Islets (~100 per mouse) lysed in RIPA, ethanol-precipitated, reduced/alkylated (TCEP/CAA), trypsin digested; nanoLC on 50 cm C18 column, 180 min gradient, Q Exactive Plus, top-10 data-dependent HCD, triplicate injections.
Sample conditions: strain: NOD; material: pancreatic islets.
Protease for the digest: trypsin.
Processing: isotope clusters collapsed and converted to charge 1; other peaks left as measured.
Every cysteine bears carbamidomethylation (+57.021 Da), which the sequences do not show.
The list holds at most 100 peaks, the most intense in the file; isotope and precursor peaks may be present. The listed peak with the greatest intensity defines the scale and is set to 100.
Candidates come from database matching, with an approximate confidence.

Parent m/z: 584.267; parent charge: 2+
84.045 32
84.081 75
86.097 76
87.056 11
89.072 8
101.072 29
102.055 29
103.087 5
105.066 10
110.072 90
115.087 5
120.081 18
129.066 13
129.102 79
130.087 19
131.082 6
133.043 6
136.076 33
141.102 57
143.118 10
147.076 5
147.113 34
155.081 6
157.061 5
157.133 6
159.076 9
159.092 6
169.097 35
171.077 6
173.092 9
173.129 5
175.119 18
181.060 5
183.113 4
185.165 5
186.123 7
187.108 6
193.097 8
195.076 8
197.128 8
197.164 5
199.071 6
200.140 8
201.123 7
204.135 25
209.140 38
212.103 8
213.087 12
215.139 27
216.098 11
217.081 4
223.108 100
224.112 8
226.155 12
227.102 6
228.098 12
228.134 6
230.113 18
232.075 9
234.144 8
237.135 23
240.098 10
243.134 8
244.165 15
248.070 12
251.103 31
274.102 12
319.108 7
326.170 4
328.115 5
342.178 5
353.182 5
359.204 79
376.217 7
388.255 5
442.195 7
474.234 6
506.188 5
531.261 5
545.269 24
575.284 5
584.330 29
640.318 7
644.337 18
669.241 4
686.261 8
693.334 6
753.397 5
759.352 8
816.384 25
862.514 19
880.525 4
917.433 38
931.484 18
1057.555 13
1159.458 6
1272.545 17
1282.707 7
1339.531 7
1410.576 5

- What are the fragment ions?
  175.119 [y1 +R], 359.204 [y3 +PS], 474.234 [y4 +D], 545.269 [y5 +A], 644.337 [y6 +V], 816.384 [y8 +GD], 917.433 [y9 +T], 251.103 [b2 +SY], 342.178 [y3-NH3], 506.188 [b5-H2O], 223.108 [a2], 274.102 [int. TGD], 136.076 [imm. Y], 224.112 [a2 13C]

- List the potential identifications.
  SYTGDVADPSR (99%)

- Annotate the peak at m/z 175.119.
  m/z 175.119 represents y1, namely the last residue (R), charge 1+.